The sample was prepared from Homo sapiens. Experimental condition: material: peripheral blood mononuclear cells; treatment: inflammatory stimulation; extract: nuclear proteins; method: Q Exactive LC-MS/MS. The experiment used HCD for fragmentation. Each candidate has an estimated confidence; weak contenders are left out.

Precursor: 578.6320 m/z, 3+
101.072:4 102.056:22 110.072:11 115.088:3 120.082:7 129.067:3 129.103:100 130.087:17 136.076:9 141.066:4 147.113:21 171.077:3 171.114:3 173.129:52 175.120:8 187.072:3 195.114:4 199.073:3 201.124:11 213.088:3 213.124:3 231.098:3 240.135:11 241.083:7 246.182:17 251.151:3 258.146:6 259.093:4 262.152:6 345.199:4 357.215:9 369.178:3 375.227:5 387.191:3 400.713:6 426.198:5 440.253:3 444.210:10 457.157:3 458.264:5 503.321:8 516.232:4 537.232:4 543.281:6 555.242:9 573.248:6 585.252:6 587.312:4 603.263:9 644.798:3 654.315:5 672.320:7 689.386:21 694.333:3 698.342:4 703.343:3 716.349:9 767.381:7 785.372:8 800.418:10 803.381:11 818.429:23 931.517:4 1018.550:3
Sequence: SLKEEESIEGEKEVK
Reliability: 99%
Mods: none
Calculated mass: 1732.8731 Da
Error: +0.6 ppm
Explained intensity: 76%
Order not fixed by the main ion series: S1-L2, G10-E11
Fragment annotation: Imm-E = 102.056; y1-H2O = 129.103; y1-NH3 = 130.087; y1 = 147.113; a2 = 173.129; EG internal = 187.072; b2 = 201.124; EE-CO internal = 231.098; KE-H2O internal = 240.135; EE-H2O internal = 241.083; y2 = 246.182; KE internal = 258.146; EE internal = 259.093; y6++ = 345.199; y3-H2O = 357.215; KEE-H2O internal = 369.178; y3 = 375.227; KEE internal = 387.191; y7-H2O++ = 400.713; b4-H2O = 440.253; EGEK internal = 444.210; b4 = 458.264; y4 = 503.321; KEEE internal = 516.232; b5 = 587.312; y6 = 689.386; y12-H2O++ = 694.333; b6-H2O = 698.342; y12++ = 703.343; b6 = 716.349; y13++ = 767.381; b7-H2O = 785.372; y7-H2O = 800.418; b7 = 803.381; y7 = 818.429; y8 = 931.517; y9 = 1018.550